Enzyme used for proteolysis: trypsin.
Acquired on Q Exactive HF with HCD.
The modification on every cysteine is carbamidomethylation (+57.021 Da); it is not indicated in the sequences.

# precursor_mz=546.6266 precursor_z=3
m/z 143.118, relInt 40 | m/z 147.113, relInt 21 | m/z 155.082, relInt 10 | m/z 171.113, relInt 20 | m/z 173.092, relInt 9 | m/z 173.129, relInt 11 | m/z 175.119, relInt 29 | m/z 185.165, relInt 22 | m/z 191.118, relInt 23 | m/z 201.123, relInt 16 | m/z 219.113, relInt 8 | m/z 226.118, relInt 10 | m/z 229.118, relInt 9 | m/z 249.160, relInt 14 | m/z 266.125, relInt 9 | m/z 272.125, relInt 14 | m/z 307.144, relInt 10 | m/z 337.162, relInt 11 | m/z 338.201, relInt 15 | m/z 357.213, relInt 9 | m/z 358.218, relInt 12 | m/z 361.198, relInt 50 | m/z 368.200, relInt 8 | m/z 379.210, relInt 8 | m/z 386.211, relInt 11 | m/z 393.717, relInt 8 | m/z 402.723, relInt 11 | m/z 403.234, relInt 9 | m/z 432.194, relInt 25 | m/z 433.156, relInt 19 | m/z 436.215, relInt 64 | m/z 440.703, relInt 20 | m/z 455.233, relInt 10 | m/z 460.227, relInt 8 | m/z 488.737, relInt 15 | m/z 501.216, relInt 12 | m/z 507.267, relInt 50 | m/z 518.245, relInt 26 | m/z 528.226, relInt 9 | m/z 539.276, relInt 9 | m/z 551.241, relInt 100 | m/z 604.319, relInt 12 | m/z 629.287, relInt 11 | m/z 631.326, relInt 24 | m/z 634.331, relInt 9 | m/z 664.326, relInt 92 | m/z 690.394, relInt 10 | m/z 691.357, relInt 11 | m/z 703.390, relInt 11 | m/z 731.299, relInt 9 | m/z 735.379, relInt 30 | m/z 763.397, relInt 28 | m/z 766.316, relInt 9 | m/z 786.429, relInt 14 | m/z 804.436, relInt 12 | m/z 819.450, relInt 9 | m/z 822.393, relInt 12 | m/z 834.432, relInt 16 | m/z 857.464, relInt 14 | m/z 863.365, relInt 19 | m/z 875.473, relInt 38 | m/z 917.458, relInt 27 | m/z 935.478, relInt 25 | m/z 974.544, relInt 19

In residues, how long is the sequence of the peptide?
Its length is 16 residues.

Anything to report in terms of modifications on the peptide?
No modifications to list.

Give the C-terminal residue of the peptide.
Arginine, i.e. R.

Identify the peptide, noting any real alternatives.
AVAHQPVTAVIDSSSR (confidence 0.99)

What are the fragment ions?
m/z 143.118: a2
m/z 155.082: int TA-H2O
m/z 171.113: b2
m/z 173.092: int TA
m/z 173.129: int VT-CO
m/z 175.119: y1
m/z 201.123: int VT
m/z 226.118: int QP
m/z 229.118: int ID
m/z 266.125: int HQ
m/z 337.162: int AHQ
m/z 361.198: b4-H2O
m/z 379.210: b4
m/z 393.717: b8-H2O^2
m/z 402.723: b8^2
m/z 436.215: y4
m/z 507.267: b5
m/z 551.241: y5
m/z 604.319: b6
m/z 664.326: y6
m/z 703.390: b7
m/z 763.397: y7
m/z 786.429: b8-H2O
m/z 804.436: b8
m/z 834.432: y8
m/z 857.464: b9-H2O
m/z 875.473: b9
m/z 935.478: y9
m/z 974.544: b10

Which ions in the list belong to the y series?
y1, y4, y5, y6, y7, y8 and y9.

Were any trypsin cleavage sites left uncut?
It has none.

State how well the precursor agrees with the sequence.
The computed m/z is 546.6250; the error is therefore +2.9 ppm.

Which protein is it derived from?
Probable cysteine protease RDL4 (RDL4, Q9SUT0), residues 262 to 277; the same sequence is also encoded elsewhere (other genes: 2).